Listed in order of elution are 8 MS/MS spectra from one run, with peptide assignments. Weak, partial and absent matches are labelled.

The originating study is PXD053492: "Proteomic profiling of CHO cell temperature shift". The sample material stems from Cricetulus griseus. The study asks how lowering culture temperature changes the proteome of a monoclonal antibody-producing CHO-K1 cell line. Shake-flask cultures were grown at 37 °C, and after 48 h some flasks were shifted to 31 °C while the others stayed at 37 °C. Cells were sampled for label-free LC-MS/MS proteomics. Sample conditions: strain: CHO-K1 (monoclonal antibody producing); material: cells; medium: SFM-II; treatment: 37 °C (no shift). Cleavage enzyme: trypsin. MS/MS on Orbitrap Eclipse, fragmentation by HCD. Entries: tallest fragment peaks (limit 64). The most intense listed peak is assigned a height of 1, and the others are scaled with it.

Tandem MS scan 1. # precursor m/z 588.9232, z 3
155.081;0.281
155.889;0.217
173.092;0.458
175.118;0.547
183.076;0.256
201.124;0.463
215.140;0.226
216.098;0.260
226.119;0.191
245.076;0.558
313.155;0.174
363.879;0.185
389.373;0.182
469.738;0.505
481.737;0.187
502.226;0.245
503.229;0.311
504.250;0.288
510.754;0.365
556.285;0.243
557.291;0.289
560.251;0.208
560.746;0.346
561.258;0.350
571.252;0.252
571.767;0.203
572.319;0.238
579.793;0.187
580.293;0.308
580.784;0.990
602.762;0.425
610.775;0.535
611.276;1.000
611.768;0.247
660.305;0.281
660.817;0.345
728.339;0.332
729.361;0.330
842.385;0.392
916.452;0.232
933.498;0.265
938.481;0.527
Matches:
  EADEVTNYNSHNSQR selected as M+1, 99%
Explained intensity: 32%; Cleavages seen: 8 of 14; From protein: Dixin (Dixdc1, A0A9J7JKI6); Order not shown by the fragments: E1-E4, S10-H11, N12-Q14
Peak assignments: 173.092 -> a2, 175.118 -> y1, 183.076 -> b2-H2O, 503.229 -> y8++, 504.250 -> y4, 560.251 -> y9++, 610.775 -> y10++, 611.276 -> y10++ isotope, 660.305 -> y11++, 728.339 -> y6, 842.385 -> y7

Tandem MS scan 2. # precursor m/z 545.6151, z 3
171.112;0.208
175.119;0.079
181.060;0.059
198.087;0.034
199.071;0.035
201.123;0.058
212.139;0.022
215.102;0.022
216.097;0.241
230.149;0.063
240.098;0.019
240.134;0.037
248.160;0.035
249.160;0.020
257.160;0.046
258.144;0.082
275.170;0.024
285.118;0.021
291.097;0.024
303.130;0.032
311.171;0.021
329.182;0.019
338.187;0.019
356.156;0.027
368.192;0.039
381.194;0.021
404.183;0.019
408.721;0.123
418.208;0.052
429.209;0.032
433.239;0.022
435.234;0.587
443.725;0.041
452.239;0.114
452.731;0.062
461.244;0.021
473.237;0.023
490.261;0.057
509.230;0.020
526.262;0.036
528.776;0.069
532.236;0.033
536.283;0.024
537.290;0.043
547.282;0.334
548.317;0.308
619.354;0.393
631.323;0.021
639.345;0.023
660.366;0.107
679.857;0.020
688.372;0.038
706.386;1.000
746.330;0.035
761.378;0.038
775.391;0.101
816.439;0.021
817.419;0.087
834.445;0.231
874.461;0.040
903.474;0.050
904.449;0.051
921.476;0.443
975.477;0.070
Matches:
  GISW(kyn)VEVEARVETR, 40%
  anything else, 60%
Peak assignments: 171.112 -> b2, 175.119 -> y1, 230.149 -> a3, 240.134 -> b3-H2O, 258.144 -> b3, 536.283 -> y9-NH3++, 547.282 -> b5, 660.366 -> y5, 775.391 -> b7, 904.449 -> b8, 975.477 -> b9

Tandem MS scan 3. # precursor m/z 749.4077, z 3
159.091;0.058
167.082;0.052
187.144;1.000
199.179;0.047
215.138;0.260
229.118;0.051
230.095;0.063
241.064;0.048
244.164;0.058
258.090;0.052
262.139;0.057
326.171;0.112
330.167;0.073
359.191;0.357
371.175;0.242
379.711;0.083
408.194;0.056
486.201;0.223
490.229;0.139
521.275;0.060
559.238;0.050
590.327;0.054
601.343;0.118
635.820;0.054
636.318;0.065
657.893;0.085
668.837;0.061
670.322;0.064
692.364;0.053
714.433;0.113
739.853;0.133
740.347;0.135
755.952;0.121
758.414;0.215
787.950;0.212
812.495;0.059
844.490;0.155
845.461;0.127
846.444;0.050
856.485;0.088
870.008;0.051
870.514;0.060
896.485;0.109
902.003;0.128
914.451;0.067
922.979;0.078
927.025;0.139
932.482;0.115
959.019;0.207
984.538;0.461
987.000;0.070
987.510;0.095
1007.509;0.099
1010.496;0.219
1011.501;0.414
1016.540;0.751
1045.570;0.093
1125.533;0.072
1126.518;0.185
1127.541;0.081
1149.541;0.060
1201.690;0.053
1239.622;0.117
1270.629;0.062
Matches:
  TLDNDIM(ox)LIKLASP(ox)VTLNSR, 35%
  anything else, 65%
Peak assignments: 187.144 -> a2, 215.138 -> b2, 229.118 -> int. LD, 330.167 -> b3, 559.238 -> b5, 590.327 -> y5, 601.343 -> y11++, 657.893 -> y12++, 714.433 -> y13++, 755.952 -> y14-CH4SO++, 787.950 -> y14++, 812.495 -> y15-CH4SO++, 844.490 -> y15++, 870.008 -> y16-CH4SO++, 870.514 -> y16-CH4SO++ isotope, 902.003 -> y16++, 927.025 -> y17-CH4SO++, 959.019 -> y17++, 984.538 -> y18-CH4SO++, 1016.540 -> y18++, 1201.690 -> y11

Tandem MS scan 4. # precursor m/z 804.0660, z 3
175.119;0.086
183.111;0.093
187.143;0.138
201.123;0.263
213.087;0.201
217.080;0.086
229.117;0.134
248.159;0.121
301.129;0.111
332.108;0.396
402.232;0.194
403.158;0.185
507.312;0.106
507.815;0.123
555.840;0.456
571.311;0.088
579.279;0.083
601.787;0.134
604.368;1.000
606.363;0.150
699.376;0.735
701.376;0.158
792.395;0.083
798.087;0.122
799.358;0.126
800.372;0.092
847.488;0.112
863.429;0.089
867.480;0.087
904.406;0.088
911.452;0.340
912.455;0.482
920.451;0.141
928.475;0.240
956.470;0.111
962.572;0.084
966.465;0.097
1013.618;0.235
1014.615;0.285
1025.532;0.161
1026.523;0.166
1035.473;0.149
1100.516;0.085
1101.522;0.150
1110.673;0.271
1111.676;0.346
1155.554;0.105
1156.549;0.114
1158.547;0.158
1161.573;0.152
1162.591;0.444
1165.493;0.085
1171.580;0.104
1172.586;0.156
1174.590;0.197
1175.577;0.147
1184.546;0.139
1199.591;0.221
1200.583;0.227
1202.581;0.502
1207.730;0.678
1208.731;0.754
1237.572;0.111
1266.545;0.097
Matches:
  YHLGNDVLLFTTDGANENFLR selected as M+1, 90%
Explained intensity: 14%; Cleavages seen: 10 of 20; Order not shown by the fragments: Y1-H2, L3-V7, N16-L20
Peak assignments: 175.119 -> y1, 301.129 -> b2, 792.395 -> y6, 799.358 -> b7, 863.429 -> y7, 912.455 -> b8, 920.451 -> y8, 1025.532 -> b9, 1035.473 -> y9, 1155.554 -> b10-NH3, 1156.549 -> b10-NH3 isotope, 1172.586 -> b10, 1237.572 -> y11

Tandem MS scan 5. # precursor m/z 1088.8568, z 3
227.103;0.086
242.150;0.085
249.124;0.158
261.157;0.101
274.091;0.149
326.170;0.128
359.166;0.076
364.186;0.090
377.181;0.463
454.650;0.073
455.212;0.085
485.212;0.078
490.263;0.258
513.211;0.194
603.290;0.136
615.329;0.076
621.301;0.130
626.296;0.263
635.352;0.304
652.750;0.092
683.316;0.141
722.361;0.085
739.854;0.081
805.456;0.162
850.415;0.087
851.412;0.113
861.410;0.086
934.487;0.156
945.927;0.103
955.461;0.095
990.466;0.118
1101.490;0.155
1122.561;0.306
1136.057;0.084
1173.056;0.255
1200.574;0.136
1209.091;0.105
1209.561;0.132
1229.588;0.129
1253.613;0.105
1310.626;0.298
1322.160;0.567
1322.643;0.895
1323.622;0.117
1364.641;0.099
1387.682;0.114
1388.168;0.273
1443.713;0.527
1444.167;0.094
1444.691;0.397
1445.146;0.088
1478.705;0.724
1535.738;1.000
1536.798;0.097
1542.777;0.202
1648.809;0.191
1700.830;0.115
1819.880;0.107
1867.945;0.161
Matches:
  TFQIMPEVEFSSPLDVPQDISQQEDQKK selected as M+1, 90%
Explained intensity: 31%; Cleavages seen: 9 of 27; From protein: Phosphatase and actin regulator 4 (Phactr4, A0A8C2MU50); Order not shown by the fragments: T1-F2, P6-E7, V8-S12, P13-D15, P17-I20, S21-K28
Peak assignments: 249.124 -> b2, 326.170 -> int. PEV, 359.166 -> b3-H2O, 377.181 -> b3, 455.212 -> int. PEVE, 490.263 -> b4, 603.290 -> b5-H2O, 621.301 -> b5, 722.361 -> y12++, 934.487 -> y16++, 990.466 -> y8, 1200.574 -> y10-H2O, 1209.091 -> y21++, 1322.160 -> y23++, 1387.682 -> y24++, 1443.713 -> y12, 1542.777 -> y13, 1867.945 -> y16

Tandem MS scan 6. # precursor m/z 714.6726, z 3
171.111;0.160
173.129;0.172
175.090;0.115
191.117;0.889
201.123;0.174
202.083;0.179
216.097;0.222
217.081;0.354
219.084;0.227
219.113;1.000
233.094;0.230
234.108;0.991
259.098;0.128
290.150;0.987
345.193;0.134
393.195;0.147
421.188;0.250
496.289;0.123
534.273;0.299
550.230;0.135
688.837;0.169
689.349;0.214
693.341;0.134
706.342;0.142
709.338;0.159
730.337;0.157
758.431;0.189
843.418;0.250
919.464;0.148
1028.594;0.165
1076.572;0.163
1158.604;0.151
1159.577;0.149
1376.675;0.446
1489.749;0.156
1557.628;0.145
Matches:
  AFAMIIDKLEEDINSSMTN, 90%
Explained intensity: 64%; Cleavages seen: 7 of 18; From protein: Poly(rC)-binding protein 1 (Pcbp1, G3HXL1); Order not shown by the fragments: A1-F2, I6-D12, N14-M17, T18-N19
Peak assignments: 191.117 -> a2, 202.083 -> int. NS, 216.097 -> y2-H2O, 217.081 -> y2-NH3, 219.113 -> b2, 233.094 -> int. MT, 234.108 -> y2, 290.150 -> b3, 393.195 -> a4, 421.188 -> b4, 534.273 -> b5, 688.837 -> b12++, 1376.675 -> b12, 1489.749 -> b13

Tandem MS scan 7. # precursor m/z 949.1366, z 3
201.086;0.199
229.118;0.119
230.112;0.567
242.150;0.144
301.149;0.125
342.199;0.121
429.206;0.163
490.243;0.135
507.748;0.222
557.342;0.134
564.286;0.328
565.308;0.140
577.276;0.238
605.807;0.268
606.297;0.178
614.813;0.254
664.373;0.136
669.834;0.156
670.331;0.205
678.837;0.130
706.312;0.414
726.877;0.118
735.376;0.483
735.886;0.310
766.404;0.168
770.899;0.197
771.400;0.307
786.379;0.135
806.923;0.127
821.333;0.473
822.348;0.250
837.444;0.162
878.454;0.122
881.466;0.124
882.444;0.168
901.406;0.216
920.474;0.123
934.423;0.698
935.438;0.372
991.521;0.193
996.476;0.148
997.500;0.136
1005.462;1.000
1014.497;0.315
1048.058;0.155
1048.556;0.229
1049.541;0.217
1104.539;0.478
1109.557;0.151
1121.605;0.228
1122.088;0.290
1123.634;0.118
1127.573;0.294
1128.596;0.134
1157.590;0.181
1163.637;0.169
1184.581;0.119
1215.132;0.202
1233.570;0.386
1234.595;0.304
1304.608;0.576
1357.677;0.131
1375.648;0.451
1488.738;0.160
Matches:
  TQAQQTQDLLTQLAAEVAIDESWER selected as M+1, 99%
Explained intensity: 49%; Cleavages seen: 18 of 24; From protein: Abscission/NoCut checkpoint regulator (Zfyve19, G3HYR7); Order not shown by the fragments: T1-Q2, Q5-Q7, T11-Q12, W23-R25
Peak assignments: 201.086 -> int. AE, 229.118 -> int. DL, 230.112 -> b2, 242.150 -> int. QL, 301.149 -> b3, 342.199 -> int. DLL, 429.206 -> b4, 490.243 -> y3, 577.276 -> y4, 706.312 -> y5, 786.379 -> b7, 821.333 -> y6, 901.406 -> b8, 934.423 -> y7, 996.476 -> b9-H2O, 1005.462 -> y8, 1014.497 -> b9, 1104.539 -> y9, 1109.557 -> b10-H2O, 1127.573 -> b10, 1233.570 -> y10, 1304.608 -> y11, 1375.648 -> y12, 1488.738 -> y13

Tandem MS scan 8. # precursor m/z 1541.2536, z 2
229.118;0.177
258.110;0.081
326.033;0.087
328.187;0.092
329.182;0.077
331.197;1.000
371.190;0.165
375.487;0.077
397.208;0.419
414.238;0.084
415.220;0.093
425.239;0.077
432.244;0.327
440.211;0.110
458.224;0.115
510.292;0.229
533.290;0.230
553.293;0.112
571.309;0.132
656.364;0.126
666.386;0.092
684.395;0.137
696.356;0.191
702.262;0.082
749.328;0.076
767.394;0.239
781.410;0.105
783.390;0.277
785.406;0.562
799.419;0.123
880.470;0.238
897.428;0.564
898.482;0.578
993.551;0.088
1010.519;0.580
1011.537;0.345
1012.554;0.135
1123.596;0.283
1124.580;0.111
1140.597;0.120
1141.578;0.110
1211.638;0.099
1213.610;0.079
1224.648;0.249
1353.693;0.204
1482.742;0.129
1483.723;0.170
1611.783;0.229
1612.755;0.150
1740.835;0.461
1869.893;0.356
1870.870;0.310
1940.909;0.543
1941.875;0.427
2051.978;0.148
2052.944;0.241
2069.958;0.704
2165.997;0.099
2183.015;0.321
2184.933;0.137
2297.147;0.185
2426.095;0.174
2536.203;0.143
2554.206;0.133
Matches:
  DIVSIQELIEAEEEEETLLNSYTTPSK selected as M+1, 99%
Explained intensity: 74%; Cleavages seen: 22 of 26; From protein: DNA polymerase alpha subunit B (Pola2, G3IIW2); Order not shown by the fragments: D1-I2, I5-Q6, P25-K27
Peak assignments: 229.118 -> b2, 258.110 -> int. QE, 328.187 -> b3, 329.182 -> int. SIQ, 331.197 -> y3, 371.190 -> int. IQE, 397.208 -> b4-H2O, 414.238 -> y4-H2O, 415.220 -> b4, 432.244 -> y4, 458.224 -> int. SIQE, 510.292 -> b5-H2O, 533.290 -> y5, 656.364 -> b6, 696.356 -> y6, 767.394 -> b7-H2O, 783.390 -> y7, 785.406 -> b7, 880.470 -> b8-H2O, 897.428 -> y8, 898.482 -> b8, 993.551 -> b9-H2O, 1010.519 -> y9, 1123.596 -> y10, 1140.597 -> b10, 1211.638 -> b11, 1224.648 -> y11, 1353.693 -> y12, 1482.742 -> y13, 1611.783 -> y14, 1740.835 -> y15, 1869.893 -> y16, 1940.909 -> y17, 2052.944 -> y18-NH3, 2069.958 -> y18, 2165.997 -> y19-NH3, 2183.015 -> y19, 2536.203 -> y22-NH3